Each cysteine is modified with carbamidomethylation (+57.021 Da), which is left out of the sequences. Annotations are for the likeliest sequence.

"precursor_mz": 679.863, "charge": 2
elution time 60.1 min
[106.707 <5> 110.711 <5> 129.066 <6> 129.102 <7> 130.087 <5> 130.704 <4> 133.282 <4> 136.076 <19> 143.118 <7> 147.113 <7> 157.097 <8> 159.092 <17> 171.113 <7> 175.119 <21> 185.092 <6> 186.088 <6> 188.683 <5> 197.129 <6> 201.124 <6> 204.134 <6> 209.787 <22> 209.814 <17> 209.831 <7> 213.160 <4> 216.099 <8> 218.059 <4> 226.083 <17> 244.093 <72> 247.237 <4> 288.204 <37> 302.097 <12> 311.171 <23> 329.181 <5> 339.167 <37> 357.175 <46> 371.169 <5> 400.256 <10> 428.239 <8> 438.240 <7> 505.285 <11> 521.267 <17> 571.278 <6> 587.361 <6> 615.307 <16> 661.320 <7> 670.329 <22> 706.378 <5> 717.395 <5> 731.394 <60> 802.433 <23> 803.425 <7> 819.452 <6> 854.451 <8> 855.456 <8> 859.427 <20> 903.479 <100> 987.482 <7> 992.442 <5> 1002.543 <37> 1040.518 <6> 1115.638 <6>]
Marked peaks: y1+ 147.113, y7+ 731.394, y8+ 802.433, y9+ 903.479, y10+ 1002.543, y11+ 1115.638, b2+ 244.093, b3+ 357.175, y1-H2O+ 129.102, y1-NH3+ 130.087, b2-H2O+ 226.083, b3-H2O+ 339.167, b4-H2O+ 438.240, a2+ 216.099, a3+ 329.181, int(VT) 201.124, int(LV) 213.160
Ranking: {"ENLVTAPEGTSLK": "99%"}
Molecular formula: C58H99N15O22 | Monoisotopic mass: 1357.7089 Da | Matched intensity: 50% | Backbone bonds with an ion: 6 of 12 | Protein: Inosine-5'-monophosphate dehydrogenase (guaB, A0A3Q8CZ81) | Residues: 162-174 | Taxon: Liquorilactobacillus hordei | Precursor neutral mass: 1357.711 Da | Order not shown by the fragments: E1-N2, P7-L12

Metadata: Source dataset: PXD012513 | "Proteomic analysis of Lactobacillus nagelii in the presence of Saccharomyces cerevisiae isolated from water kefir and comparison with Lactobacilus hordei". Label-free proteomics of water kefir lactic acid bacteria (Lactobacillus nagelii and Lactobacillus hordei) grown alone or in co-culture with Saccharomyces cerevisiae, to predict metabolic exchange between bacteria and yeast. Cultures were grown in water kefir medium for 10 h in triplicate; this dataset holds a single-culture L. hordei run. Protease used: trypsin. Acquisition: HCD on Q Exactive HF.